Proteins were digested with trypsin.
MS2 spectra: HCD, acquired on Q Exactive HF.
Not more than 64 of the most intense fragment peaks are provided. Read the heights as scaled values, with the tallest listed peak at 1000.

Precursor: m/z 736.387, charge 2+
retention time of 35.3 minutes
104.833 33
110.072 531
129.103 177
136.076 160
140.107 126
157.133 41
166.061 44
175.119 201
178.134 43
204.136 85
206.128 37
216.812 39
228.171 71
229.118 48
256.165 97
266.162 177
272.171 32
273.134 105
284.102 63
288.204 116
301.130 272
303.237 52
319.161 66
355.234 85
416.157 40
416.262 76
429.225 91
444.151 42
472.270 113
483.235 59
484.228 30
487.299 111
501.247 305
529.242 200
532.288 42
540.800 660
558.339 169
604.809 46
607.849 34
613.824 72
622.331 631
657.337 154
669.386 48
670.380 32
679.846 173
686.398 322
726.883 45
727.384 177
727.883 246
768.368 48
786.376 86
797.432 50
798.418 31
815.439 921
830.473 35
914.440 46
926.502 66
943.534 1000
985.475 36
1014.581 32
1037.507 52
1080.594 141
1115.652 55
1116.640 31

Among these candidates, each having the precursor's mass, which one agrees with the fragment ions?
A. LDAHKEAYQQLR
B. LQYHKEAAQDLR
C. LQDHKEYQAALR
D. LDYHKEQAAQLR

It's D: LDYHKEQAAQLR. Match counts for b and y ions: 6 for A, 4 for B, 6 for C and 19 for D.

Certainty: confident, 99%
Peaks accounted for:
y_8 943.534
y_7 815.439
y_9++ 540.800
y_10++ 622.331
Imm-H 110.072
y_6 686.398
a_4 501.247
int. YH 301.130
precursor-H2O++ isotope 727.883
y_1 175.119
b_4 529.242
precursor-H2O++ 727.384
int. HK 266.162
y_11++ 679.846
y_5 558.339
Imm-Y 136.076
b_5 657.337
y_9 1080.594
y_2 288.204
y_8++ 472.270
y_4 487.299
int. YH-CO 273.134
int. YHK 429.225
b_6 786.376
y_3 416.262
y_10-NH3++ 613.824
y_8-NH3 926.502
y_7-H2O 797.432
b_2 229.118
b_6-H2O 768.368
b_7 914.440
y_9-NH3++ 532.288
int. DYH 416.157
b_8 985.475
y_7-NH3 798.418